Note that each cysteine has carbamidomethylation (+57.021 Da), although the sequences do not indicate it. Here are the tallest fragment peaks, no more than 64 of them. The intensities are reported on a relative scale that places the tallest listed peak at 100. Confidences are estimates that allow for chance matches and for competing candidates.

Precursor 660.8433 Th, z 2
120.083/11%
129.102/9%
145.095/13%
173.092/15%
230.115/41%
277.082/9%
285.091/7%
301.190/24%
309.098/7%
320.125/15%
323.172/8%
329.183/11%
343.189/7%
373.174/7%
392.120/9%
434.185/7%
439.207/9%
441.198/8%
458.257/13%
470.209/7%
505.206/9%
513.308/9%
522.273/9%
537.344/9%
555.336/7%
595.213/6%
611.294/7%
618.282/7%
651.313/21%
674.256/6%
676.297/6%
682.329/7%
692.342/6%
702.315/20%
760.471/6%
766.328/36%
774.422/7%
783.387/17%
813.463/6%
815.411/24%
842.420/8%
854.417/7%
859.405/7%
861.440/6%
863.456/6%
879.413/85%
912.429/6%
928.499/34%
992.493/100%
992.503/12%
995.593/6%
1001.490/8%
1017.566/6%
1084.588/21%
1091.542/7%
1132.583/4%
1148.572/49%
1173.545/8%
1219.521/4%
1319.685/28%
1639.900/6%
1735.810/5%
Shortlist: {"TAGVLLDEM(+15.99)LDK": "confident, 99%"}
Mods: oxidation on M9
Formula: C56H97N13O21S
Calculated mass: 1319.6643 Da
Error: +5.9 ppm
Intensity explained: 55%
Identified fragments:
y8	992.493
y7	879.413
y10	1148.572
b3	230.115
y6	766.328
y8-CH4SO	928.499
y7-CH4SO	815.411
a4	301.190
y5	651.313
y10-CH4SO	1084.588
b2	173.092
a2	145.095
b4	329.183
y1-H2O	129.102
b6-H2O	537.344

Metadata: Material from Arabidopsis thaliana was analysed. Digestion: trypsin. The spectra were recorded on TripleTOF 5600.